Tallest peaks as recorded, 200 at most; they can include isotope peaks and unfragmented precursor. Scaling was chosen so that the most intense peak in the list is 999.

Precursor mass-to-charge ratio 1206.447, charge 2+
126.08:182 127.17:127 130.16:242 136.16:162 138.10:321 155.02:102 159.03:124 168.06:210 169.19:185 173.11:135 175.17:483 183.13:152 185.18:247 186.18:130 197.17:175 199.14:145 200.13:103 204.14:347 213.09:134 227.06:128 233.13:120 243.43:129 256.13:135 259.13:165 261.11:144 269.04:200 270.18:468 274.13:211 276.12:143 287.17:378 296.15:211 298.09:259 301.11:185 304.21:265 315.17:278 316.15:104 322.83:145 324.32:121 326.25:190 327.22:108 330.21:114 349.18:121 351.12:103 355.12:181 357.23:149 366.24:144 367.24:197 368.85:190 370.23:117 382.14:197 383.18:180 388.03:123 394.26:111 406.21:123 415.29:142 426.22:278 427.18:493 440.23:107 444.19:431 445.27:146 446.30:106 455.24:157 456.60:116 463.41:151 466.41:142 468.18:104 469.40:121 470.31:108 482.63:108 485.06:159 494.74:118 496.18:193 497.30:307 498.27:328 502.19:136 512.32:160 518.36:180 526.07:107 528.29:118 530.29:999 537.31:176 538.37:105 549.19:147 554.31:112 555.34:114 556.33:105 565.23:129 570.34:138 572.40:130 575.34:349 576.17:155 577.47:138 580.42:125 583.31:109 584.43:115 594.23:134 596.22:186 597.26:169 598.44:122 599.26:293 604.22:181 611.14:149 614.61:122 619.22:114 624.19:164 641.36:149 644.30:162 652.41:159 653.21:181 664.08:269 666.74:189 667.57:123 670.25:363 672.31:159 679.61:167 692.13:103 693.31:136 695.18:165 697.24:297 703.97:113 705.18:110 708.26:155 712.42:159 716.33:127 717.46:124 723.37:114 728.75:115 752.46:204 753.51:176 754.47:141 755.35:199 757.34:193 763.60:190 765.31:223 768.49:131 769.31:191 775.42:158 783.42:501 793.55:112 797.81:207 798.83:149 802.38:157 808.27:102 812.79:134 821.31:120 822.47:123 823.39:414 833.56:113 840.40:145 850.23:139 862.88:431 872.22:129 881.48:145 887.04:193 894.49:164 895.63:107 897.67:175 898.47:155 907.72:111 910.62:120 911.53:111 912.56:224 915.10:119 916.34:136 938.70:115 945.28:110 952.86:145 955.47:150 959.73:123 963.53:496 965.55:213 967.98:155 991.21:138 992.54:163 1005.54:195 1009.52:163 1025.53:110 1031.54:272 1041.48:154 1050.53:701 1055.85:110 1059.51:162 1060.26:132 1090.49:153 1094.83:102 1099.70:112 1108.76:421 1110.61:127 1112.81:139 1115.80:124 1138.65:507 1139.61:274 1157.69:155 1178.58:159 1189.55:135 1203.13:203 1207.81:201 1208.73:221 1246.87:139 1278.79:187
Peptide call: QWEAGS[Phospho]AGAAS[Phospho]PEELAS[Phospho]PEER
Posterior probability: 99%
Modifications: phosphorylation on S6, phosphorylation on S11 and phosphorylation on S17 | Elemental formula: C91H141N26O45P3 | Calculated mass: 2410.8757 Da | Share of listed intensity explained: 21% | Cleavages seen: 7 of 20 | Protein match: Kelch repeat and BTB domain-containing protein 11 (KBTBD11, O94819) | Location: 77-97 | Protein's organism: Homo sapiens | Precursor neutral mass: 2410.879 Da | Residues the ladder does not order: Q1-W2, A4-E14, L15-A16, P18-E19
Fragment annotation:
y4	530.29
y10-98	1138.65
y7-98	783.42
b3-17	427.18
y1	175.17
b3	444.19
a2	287.17
y6-98	670.25
b4-17	498.27
b4-18	497.30
y5	697.24
y5-98	599.26
b2	315.17
b3-18	426.22
y2	304.21
b8-98	769.31
b7-98	712.42
y9-98	1041.48
b6-98	641.36
b3 M+1	445.27
y7	881.48
b9-98	840.40
immonium W	159.03
b5-18	554.31

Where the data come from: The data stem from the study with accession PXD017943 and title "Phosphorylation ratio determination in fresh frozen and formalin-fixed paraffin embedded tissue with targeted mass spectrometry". Source organism: Homo sapiens. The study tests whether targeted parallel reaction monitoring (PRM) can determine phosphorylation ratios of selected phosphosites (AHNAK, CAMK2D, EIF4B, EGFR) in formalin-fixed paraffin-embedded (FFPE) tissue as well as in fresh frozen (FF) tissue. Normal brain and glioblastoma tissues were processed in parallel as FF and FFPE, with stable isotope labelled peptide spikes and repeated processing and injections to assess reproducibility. The mass spectrometer was Orbitrap Fusion Lumos. Fragment masses are of low resolution, good to about 0.5 m/z.